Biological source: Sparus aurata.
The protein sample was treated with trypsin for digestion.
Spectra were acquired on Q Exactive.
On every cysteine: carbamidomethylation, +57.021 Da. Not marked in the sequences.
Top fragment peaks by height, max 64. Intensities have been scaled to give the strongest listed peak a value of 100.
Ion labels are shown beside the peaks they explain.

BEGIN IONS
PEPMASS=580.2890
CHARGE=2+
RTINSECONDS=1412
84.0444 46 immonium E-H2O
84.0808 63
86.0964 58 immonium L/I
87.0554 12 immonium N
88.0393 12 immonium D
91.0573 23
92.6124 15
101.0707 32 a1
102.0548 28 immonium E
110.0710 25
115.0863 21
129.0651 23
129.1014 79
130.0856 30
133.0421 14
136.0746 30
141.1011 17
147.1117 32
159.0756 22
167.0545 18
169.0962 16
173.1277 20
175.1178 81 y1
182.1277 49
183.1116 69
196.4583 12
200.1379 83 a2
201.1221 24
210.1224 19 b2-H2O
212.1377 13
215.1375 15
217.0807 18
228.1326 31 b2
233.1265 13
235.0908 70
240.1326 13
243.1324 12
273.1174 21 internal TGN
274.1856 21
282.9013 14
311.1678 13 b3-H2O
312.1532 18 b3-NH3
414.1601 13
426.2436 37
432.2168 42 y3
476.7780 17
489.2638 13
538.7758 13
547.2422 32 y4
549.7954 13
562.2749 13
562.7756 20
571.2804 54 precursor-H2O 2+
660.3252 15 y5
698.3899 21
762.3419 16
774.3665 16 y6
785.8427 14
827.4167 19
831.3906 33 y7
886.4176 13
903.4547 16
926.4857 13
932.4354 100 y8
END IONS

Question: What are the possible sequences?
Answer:
* QVTGNLDQER - 99%

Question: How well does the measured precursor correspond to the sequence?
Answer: Calculated m/z 580.2887 implies an error of +0.5 ppm.